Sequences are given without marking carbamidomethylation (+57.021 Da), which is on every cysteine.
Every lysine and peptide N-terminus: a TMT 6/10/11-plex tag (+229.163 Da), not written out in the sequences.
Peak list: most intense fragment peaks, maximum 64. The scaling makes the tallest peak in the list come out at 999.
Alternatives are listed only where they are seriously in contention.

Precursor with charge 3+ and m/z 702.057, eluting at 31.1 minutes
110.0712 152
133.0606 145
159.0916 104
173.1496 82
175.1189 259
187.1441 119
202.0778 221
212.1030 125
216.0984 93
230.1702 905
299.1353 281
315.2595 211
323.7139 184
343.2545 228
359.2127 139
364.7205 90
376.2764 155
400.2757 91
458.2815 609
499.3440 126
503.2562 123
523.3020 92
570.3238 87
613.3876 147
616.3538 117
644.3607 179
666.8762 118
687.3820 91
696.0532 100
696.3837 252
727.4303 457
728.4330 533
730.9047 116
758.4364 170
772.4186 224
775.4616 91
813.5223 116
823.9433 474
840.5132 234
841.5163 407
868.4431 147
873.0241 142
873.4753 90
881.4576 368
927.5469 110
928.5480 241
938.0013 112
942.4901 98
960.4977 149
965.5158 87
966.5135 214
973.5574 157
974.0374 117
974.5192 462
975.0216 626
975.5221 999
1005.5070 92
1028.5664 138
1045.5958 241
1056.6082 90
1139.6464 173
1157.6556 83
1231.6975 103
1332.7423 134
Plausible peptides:
  IDWQTSVGNVENKR - 0.99
Modified residues: only the fixed ones; Elemental formula: C86[13C]8H152N24[15N]2O28; Explained intensity: 42%; Neutral mass: 2103.149 Da; Specificity: one end was not made by the enzyme; Stretches of unproven order: G8-V10, N12-K13
Peak annotations: 175.1189 [y1]; 323.7139 [y3++]; 775.4616 [y4]; 1045.5958 [y7]; 523.3020 [y7++]; 1231.6975 [y9]; 616.3538 [y9++]; 1332.7423 [y10]; 666.8762 [y10++]; 730.9047 [y11++]; 823.9433 [y12++]; 881.4576 [y13++]; 343.2545 [b1]; 458.2815 [b2]; 644.3607 [b3]; 772.4186 [b4]; 873.4753 [b5]; 960.4977 [b6]; 758.4364 [y4-NH3]; 1028.5664 [y7-NH3]; 942.4901 [b6-H2O]; 315.2595 [a1]; 696.0532 [prec-H2O+++]; 696.3837 [prec-NH3+++]; 159.0916 [imm. W]; 230.1702 [intact tag]

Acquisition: This sample is of Chryseobacterium sp. P567 origin. Enzymatic digestion was performed using trypsin. The fragmentation method was HCD, and the measurements were made on Orbitrap Exploris 480.